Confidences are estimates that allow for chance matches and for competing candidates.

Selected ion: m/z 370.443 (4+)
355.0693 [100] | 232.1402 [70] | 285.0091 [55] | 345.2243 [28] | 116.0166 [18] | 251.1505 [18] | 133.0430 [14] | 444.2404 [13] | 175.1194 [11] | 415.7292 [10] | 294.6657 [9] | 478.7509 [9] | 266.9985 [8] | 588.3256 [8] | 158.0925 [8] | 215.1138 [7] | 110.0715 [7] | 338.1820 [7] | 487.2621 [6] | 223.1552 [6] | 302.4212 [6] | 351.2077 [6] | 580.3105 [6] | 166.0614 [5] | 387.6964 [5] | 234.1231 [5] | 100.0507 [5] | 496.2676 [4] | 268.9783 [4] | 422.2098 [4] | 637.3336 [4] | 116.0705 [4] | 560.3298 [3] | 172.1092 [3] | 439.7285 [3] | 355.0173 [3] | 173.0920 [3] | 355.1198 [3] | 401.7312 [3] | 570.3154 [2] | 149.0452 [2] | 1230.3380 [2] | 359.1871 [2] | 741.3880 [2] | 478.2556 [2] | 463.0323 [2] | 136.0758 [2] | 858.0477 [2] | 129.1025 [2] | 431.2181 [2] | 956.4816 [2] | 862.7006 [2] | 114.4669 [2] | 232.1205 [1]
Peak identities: imm H 110.0715, imm C(cam) 133.0430, y1-NH3 158.0925, y1 175.1194, y2-NH3 215.1138, a2 223.1552, y2 232.1402, b2 251.1505, b5^2 294.6657, b3 338.1820, y3 345.2243, b6^2 351.2077, b7^2 415.7292, b8^2 444.2404, b9-H2O^2 478.7509, a5 560.3298, b5-H2O 570.3154, b5 588.3256
Peptide call: LHSLHLEGSC[Carbamidomethyl]LGR (0.99)
Formula: C62H103N21O19S
Monoisotopic mass: 1477.7460 Da
Explained intensity: 45%
Bond coverage: 9 of 12
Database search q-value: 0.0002
Protein match: Insulin-like growth factor-binding protein complex acid labile subunit (IGFALS, P35858)
Species: Homo sapiens
Precursor neutral mass: 1477.743 Da

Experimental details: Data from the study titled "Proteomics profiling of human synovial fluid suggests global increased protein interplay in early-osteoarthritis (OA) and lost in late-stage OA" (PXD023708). Material from Homo sapiens was analysed. Conditions of this sample: material: synovial fluid; clinical group: knee osteoarthritis. The proteins underwent trypsin digestion. These are HCD spectra acquired on Q Exactive HF-X.